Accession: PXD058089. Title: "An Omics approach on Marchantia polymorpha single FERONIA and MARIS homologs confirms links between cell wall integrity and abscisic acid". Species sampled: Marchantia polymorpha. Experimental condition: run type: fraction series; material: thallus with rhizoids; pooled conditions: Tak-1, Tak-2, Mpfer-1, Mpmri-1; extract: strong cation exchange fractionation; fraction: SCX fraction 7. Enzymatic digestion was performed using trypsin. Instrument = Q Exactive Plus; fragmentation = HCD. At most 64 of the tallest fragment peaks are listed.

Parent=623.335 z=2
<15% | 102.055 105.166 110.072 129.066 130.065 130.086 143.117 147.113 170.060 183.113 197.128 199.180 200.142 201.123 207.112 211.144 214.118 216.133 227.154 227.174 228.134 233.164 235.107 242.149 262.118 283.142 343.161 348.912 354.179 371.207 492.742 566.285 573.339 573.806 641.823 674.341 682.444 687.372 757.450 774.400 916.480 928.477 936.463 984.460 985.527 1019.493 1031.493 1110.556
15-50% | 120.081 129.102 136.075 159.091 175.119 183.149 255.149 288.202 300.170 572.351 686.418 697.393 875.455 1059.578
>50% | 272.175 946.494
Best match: WLATSDNALVR
Confidence: almost certain
Modified residues: none
Formula: C55H88N16O17
Calculated monoisotopic mass: 1244.6513 Da
Explained intensity: 37%
Bonds covered: 6 of 10
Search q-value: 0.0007
Order not shown by the fragments: T4-S5, N7-V10
Annotation: imm(W) = 159.091 | y1 = 175.119 | a2 = 272.175 | b2 = 300.170 | b3 = 371.207 | y5 = 572.351 | y6 = 687.372 | y8 = 875.455 | y9-H2O = 928.477 | y9 = 946.494 | y10 = 1059.578